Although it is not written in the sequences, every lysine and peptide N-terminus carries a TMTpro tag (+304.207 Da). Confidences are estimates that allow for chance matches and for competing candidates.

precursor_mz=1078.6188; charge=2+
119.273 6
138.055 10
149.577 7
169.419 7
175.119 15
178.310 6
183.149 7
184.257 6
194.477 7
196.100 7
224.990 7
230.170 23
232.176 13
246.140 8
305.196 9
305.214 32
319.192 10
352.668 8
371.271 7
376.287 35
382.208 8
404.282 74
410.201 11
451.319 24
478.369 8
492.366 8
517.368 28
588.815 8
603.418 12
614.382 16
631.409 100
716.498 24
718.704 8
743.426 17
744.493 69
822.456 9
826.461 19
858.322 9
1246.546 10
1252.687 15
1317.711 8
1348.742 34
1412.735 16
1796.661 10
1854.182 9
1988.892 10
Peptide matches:
#1 VLNLPPNTIM(+15.99)EYK | 0.99
Precursor mass error: +1.0 ppm
Matched intensity: 64%
Cleavages seen: 7 of 12
Protein: Eukaryotic translation initiation factor 4E type 2 (Eif4e2, Q8BMB3)
Protein positions: 203-215
Order taken from the database: P5-M10
Annotation: 631.409 = b3, 404.282 = b1, 744.493 = b4, 376.287 = a1, 1348.742 = y9-64, 305.214 = intact tag, 517.368 = b2, 716.498 = a4, 451.319 = y1, 826.461 = y4-64, 743.426 = y3, 1412.735 = y9, 614.382 = y2, 603.418 = a3, 410.201 = internal-PPNT

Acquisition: The sample was prepared from Mus musculus. Conditions of this sample: strain: C57BL/6J; genotype: wild type; mixed in run: ages 6, 15, 24 and 30 months. Protein digestion was performed with trypsin. Instrument: Orbitrap Fusion Lumos.